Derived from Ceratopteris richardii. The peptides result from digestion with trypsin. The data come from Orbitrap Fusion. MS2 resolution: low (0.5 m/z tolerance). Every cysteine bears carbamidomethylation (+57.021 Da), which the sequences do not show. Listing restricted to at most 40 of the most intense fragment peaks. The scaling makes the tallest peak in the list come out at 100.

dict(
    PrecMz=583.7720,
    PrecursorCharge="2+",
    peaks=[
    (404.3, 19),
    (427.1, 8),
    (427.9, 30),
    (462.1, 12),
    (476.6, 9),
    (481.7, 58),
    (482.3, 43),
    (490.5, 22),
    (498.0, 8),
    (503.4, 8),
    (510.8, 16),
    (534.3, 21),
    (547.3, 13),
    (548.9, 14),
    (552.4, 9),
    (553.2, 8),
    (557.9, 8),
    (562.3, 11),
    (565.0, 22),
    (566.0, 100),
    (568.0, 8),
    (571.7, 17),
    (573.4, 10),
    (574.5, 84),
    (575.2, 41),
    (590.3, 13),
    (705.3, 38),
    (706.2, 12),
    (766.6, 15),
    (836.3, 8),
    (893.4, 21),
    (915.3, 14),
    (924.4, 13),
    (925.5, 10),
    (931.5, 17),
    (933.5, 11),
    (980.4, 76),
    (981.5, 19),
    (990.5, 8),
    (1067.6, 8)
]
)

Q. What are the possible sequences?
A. VSSGMDGEGLSK (very strong, 99%)

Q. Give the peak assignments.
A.
404.3 y4
462.1 b5
481.7 y10-H2O(2+)
534.3 y11(2+)
574.5 precursor-H2O(2+)
590.3 y6
705.3 y7
706.2 y7 M+1
836.3 y8
893.4 y9
915.3 b10-H2O
933.5 b10
980.4 y10
981.5 y10 M+1
1067.6 y11

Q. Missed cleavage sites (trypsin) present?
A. There are none.

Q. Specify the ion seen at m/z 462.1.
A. The peak at m/z 462.1 is b5: the first 5 residues (VSSGM), charge 1+.

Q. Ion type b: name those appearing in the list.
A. b5 and b10.

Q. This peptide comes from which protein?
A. Chalcone synthase (KP509_37G035600, A0A8T2Q6T4), residues 24 to 35.